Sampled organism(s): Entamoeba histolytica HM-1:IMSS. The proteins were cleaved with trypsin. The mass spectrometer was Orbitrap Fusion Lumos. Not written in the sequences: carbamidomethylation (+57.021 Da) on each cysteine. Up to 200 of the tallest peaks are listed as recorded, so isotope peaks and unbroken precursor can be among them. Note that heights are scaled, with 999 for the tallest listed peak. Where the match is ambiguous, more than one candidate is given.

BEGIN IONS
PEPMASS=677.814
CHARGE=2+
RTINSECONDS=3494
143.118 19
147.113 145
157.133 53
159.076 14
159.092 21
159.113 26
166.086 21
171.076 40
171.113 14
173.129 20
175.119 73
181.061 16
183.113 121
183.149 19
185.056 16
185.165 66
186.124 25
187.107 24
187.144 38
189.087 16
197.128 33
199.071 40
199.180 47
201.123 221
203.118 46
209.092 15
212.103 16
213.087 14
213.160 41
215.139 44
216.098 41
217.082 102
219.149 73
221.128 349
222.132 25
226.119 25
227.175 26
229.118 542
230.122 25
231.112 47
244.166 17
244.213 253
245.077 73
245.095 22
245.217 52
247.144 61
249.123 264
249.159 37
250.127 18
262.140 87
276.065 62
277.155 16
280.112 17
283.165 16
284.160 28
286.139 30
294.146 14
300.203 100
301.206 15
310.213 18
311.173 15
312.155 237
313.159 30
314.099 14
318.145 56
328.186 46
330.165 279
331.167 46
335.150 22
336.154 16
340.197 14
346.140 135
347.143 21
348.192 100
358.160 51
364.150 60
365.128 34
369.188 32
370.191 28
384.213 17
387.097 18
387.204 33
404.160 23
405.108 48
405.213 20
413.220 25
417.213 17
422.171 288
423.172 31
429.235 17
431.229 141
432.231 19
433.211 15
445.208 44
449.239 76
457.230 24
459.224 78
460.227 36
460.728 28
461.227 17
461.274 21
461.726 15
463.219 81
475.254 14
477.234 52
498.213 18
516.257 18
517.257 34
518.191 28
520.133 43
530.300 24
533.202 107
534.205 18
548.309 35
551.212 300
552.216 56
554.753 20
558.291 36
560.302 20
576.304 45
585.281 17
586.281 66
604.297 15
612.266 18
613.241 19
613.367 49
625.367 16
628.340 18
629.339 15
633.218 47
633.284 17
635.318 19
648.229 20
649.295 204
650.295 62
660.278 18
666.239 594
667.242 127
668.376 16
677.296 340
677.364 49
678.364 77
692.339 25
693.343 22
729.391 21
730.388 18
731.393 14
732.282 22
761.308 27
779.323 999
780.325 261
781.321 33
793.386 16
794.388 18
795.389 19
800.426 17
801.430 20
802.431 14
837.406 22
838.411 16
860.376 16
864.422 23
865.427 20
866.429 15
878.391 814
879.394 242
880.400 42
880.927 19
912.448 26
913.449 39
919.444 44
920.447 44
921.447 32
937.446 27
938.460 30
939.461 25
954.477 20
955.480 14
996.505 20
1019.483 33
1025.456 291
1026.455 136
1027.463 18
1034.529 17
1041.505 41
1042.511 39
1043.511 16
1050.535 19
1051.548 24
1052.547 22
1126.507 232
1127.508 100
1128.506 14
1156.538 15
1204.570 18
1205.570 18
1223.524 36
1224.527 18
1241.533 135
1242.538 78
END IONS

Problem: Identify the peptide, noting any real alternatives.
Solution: LDTFVIDECDK [0.99]

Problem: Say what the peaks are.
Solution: 147.113: y1 | 262.140: y2 | 422.171: y3 | 551.212: y4 | 666.239: y5 | 779.323: y6 | 878.391: y7 | 1025.456: y8 | 1126.507: y9 | 1241.533: y10 | 229.118: b2 | 330.165: b3 | 477.234: b4 | 576.304: b5 | 404.160: y3-H2O | 533.202: y4-H2O | 648.229: y5-H2O | 761.308: y6-H2O | 860.376: y7-H2O | 554.753: y9-H2O^2 | 1223.524: y10-H2O | 612.266: y10-H2O^2 | 312.155: b3-H2O | 459.224: b4-H2O | 558.291: b5-H2O | 201.123: a2 | 449.239: a4 | 548.309: a5 | 185.165: VI-CO internal | 189.087: DT-CO internal | 199.071: DT-H2O internal | 213.160: VI internal | 217.082: DT internal | 219.149: FV-CO internal | 221.128: TF-CO internal | 231.112: TF-H2O internal | 245.077: DE internal | 247.144: FV internal | 249.123: TF internal | 276.065: CD internal | 328.186: VID internal | 346.140: DTF-H2O internal | 348.192: TFV internal | 358.160: IDE internal | 364.150: DTF internal | 387.097: DEC-H2O internal | 405.108: DEC internal | 457.230: VIDE internal | 461.274: TFVI internal | 463.219: DTFV internal | 475.254: FVID internal | 518.191: IDEC internal | 520.133: DECD internal | 222.132: TF-CO internal isotope | 230.122: b2 isotope | 250.127: TF internal isotope | 313.159: b3-H2O isotope | 331.167: b3 isotope | 347.143: DTF-H2O internal isotope | 423.172: y3 isotope | 460.227: b4-H2O isotope | 461.227: b4-H2O 2nd isotope | 534.205: y4-H2O isotope | 552.216: y4 isotope | 667.242: y5 isotope | 780.325: y6 isotope | 879.394: y7 isotope | 880.400: y7 2nd isotope | 1026.455: y8 isotope | 1027.463: y8 2nd isotope | 1127.508: y9 isotope | 1128.506: y9 2nd isotope | 1224.527: y10-H2O isotope | 1242.538: y10 isotope
Looks chimeric with: LM(+15.99)NHPGVATILATGGNAM(+15.99)VK (3+, m/z 676.35): 635.318: y6 | 692.339: y7 | 793.386: y8 | 864.422: y9 | 1050.535: b10